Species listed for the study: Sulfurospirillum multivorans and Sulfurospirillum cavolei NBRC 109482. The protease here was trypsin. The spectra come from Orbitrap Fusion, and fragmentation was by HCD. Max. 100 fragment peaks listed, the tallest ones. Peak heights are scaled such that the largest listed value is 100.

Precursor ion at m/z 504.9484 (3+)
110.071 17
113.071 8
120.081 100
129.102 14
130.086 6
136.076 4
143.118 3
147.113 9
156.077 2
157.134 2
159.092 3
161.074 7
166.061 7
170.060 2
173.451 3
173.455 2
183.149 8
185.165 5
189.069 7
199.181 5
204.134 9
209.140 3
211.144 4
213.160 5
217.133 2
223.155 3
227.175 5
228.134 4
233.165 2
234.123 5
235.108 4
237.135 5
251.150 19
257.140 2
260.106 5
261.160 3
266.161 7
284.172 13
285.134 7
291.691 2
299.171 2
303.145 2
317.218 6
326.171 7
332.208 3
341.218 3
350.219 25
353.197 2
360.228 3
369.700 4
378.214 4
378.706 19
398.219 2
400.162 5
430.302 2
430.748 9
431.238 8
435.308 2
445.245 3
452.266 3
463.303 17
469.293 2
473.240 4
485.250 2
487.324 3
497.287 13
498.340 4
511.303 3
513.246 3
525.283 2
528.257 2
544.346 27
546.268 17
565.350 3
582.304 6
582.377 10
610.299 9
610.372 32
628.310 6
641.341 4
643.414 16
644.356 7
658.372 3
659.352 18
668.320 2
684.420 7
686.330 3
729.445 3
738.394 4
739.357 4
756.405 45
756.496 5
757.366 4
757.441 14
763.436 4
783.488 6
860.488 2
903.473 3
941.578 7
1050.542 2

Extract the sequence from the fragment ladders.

The precursor is at m/z 504.9484, its charge is 3+, and its neutral mass is 1511.823 Da.

The y ladder begins at 19.018 (water plus a proton) and is read from the C-terminus:
y1 147.113: +128.095 = K
y2 284.172: +137.059 = H
y3 431.238: +147.066 = F
y4 546.268: +115.030 = D
y5 659.352: +113.084 = L/I
y6 756.405: +97.053 = P
y7 903.473: +147.068 = F
y8 1050.542: +147.069 = F
Subtract the last y ion from the whole peptide (MH+): 462.29 = unidentified residues

b fragments, read from the N-terminus, starting with one proton (1.007):
b2 251.150: +250.143 = a gap that may be H + L/I (this step gives no order)
b3 350.219: +99.069 = V
b4 463.303: +113.084 = L/I
b5 610.372: +147.069 = F
b6 757.441: +147.069 = F

Partial sequence: (250.143 Da)VLFFPLDFHK. L stands for leucine or isoleucine, which have the same mass.

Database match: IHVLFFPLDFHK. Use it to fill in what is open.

- IH: calculated 250.143, observed 250.143
Its calculated mass is 1511.829 Da, and the precursor gives 1511.823.

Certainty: very high, 99%
Assignments: F immonium (120.081), y6 (756.405), b5 (610.372), b3 (350.219), y6++ (378.706), b2 (251.150), y5 (659.352), y4 (546.268), b4 (463.303), H immonium (110.071), b6 (757.441), y1-H2O (129.102), y2 (284.172), int(HVLF) (497.287), a5 (582.377), y1 (147.113), int(PLDFH) (610.299), int(PL-CO) (183.149), y3 (431.238), int(FH) (285.134), int(PLD) (326.171), y2-H2O (266.161), y1-NH3 (130.086), int(HV) (237.135), int(VL-CO) (185.165), int(DFH) (400.162), int(VL) (213.160), int(PL) (211.144), y6-H2O (738.394), y6-H2O++ (369.700), int(FPLD) (473.240), y5-H2O (641.341), a6 (729.445), int(LDFH) (513.246), int(HV-CO) (209.140), int(VLF) (360.228), b3-H2O (332.208), a2 (223.155), y7 (903.473), int(LF) (261.160), y4-H2O (528.257), y8 (1050.542), a4 (435.308), int(FH-CO) (257.140), int(LF-CO) (233.165)
Further peaks fit a co-eluting peptide: GMAAAGLGGALVGGLIGK [z=3] - b2 (189.069), y2 (204.134), b3 (260.106), y3 (317.218), y4 (430.302), y5 (487.324), y6 (544.346), y7 (643.414), b9 (686.330), y8 (756.496), b10 (757.366), y11 (941.578)